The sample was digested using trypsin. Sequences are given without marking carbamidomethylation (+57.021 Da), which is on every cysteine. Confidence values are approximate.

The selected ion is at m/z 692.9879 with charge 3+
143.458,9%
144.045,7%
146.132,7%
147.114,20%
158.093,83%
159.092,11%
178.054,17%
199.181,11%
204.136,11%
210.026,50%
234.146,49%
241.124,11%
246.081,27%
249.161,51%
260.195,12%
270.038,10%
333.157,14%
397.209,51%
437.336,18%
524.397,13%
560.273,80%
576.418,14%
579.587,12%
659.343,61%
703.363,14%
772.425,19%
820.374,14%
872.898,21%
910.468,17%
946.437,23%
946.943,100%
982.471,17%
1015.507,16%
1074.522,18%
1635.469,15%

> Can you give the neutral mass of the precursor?
It comes to 2075.942 Da, via (m/z − 1.00728) × 3.

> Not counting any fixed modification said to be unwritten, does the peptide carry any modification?
None.

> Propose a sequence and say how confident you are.
NAFEEREEDNALVYYSK
Match confidence: near certain, 99%
Other contenders: -

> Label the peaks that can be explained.
147.11 (y1), 158.09 (a2), 234.15 (y2), 333.16 (b3), 397.21 (y3), 560.27 (y4), 659.34 (y5), 772.43 (y6), 872.90 (y14++), 946.44 (y15++)

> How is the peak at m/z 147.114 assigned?
Ion y1 is the peak at m/z 147.114: the last residue (K), charge 1+.

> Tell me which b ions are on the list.
b3.

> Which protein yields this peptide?
DUF342 domain-containing protein (F7209_00830, A0ABD6HGT3, Helicobacter pylori), residues 257 to 273; the same sequence is also encoded elsewhere (other genes: 3).